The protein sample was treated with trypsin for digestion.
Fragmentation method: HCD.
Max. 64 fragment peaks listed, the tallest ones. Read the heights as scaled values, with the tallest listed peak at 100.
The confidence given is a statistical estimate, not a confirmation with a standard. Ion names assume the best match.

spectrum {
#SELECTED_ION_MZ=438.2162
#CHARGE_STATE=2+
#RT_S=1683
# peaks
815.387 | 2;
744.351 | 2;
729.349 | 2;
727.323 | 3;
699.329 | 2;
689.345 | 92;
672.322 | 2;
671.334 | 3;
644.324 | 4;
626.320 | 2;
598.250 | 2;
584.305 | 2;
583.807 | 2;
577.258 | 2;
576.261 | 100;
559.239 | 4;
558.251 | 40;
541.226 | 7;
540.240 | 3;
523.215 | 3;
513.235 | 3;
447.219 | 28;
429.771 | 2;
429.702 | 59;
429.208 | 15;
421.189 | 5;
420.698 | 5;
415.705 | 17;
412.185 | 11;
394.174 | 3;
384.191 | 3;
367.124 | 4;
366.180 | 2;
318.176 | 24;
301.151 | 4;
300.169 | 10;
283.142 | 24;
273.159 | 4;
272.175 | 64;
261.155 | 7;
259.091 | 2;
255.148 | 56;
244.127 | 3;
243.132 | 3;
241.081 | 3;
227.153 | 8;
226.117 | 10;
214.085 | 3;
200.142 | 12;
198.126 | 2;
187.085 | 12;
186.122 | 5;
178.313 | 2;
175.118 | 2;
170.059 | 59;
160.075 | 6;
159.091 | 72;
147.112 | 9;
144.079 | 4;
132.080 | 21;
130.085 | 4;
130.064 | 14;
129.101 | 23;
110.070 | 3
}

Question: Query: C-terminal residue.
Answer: K (lysine).

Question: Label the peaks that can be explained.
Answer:
| m/z | ion |
|---|---|
| 576.261 | y5 |
| 689.345 | y6 |
| 159.091 | immonium W |
| 272.175 | a2 |
| 429.702 | precursor-NH3++ |
| 558.251 | b4 |
| 447.219 | y4 |
| 318.176 | y3 |
| 129.101 | y1-H2O |
| 429.208 | b3 |
| 300.169 | b2 |
| 147.112 | y1 |
| 261.155 | y2 |
| 301.151 | y3-NH3 |
| 130.085 | y1-NH3 |
| 559.239 | y5-NH3 |
| 540.240 | b4-H2O |
| 671.334 | y6-H2O |
| 243.132 | int. LE |
| 241.081 | int. EE-H2O |
| 244.127 | y2-NH3 |
| 672.322 | y6-NH3 |
| 259.091 | int. EE |

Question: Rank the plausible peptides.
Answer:
* WLEEGNK, probability 99%

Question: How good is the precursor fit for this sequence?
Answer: m/z calculated: 438.2165. Resulting error: -0.7 ppm.

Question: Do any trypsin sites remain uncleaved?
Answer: Count: 0.

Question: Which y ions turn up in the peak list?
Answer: y1, y2, y3, y4, y5 and y6.